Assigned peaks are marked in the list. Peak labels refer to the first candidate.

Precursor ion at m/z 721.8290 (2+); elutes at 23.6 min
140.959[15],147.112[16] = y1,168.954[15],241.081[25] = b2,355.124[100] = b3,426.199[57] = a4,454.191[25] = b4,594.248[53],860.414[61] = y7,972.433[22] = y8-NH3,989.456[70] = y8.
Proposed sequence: (pyro)-QENVEENNNNKK
Confidence: strong
Mass error: +0.1 ppm | Backbone bonds with an ion: 5 of 11 | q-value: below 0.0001 | Order not fixed by the main ion series: Q1-E2, E6-K11

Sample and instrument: Sampled organism(s): Saccharomyces cerevisiae. Recorded for this sample: material: whole cell lysate, affinity pulldown eluate; medium: YPD; time: mid-exponential phase. Digestion: trypsin. Mass spectrometer: Q Exactive.